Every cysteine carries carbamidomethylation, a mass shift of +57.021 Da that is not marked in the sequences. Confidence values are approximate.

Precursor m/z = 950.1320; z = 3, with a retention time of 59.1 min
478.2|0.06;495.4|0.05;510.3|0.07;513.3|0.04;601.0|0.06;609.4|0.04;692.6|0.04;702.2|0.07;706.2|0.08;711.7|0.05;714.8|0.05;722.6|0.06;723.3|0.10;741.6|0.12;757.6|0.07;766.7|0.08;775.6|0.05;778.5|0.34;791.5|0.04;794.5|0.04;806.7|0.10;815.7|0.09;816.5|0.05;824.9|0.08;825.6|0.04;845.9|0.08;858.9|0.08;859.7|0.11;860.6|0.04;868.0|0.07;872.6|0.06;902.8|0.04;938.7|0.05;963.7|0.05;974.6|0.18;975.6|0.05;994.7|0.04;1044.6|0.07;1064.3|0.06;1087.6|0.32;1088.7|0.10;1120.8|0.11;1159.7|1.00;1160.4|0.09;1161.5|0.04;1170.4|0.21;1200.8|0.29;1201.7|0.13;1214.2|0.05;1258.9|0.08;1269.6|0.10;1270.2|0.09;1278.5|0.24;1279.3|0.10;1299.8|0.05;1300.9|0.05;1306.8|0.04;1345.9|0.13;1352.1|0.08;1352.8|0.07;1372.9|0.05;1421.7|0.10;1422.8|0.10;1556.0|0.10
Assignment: STAGDNRLGGDDFDQVIIDHLVSEFK (99%)
Mods: none
Chemical formula: C123H190N34O44
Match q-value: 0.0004
Organism: Bacillus subtilis
Precursor neutral mass: 2847.374 Da
Residues the ladder does not order: S1-D5, N6-L8, G10-D11, S23-E24
Assigned peaks: y4 510.3; y5 609.4; y6 722.6; y7 859.7; y8 974.6; y9 1087.6; y10 1200.8; y10^2+ 601.0; y11 1299.8; y12^2+ 714.8; y14^2+ 845.9; y21^3+ 806.7; b8 815.7; b9 872.6; b11 1044.6; b12 1159.7; b13 1306.8; b14 1421.7; b14^2+ 711.7; b15^2+ 775.6; b16^2+ 824.9; b20^2+ 1064.3; b21^2+ 1120.8; b22^2+ 1170.4; b24^2+ 1278.5; b25^2+ 1352.1; b8 iso1 816.5; y7 iso1 860.6; y8 iso1 975.6; y9 iso1 1088.7; y10 iso1 1201.7; b14 iso1 1422.8

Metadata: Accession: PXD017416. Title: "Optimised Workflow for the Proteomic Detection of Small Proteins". Sampled organism(s): Bacillus subtilis subsp. subtilis str. 168. Experimental condition: strain: 168 trp+; material: cells (intracellular proteins); extract: Lys-C digest; method: LTQ Orbitrap Elite, CID. The method of fragmentation was CID. MS2 resolution: low (0.5 m/z tolerance).